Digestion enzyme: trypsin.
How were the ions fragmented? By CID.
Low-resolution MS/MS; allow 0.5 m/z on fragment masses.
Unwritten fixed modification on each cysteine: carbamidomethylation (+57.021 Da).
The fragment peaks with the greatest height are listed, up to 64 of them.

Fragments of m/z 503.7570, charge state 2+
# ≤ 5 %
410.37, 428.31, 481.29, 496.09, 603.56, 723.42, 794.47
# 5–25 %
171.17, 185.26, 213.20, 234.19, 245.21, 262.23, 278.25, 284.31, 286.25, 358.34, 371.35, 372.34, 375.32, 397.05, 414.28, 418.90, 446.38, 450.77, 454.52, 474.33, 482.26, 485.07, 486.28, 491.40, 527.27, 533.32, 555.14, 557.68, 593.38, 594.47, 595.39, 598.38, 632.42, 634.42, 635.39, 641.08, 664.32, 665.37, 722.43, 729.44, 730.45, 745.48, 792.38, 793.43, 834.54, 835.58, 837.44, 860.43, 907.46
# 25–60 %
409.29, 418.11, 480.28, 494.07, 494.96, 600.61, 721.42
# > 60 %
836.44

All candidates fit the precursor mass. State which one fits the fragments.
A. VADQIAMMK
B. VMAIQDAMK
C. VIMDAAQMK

The answer is A. How many b and y ions match? 16 for A, 5 for B and 7 for C.

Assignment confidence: 0.99
Peak annotations: 171.17 b2+; 278.25 y2+; 286.25 b3+; 409.29 y3+; 410.37 y3+ M+1; 414.28 b4+; 454.52 y8++; 480.28 y4+; 481.29 y4+ M+1; 527.27 b5+; 593.38 y5+; 594.47 y5+ M+1; 598.38 b6+; 721.42 y6+; 729.44 b7+; 836.44 y7+; 837.44 y7+ M+1; 860.43 b8+; 907.46 y8+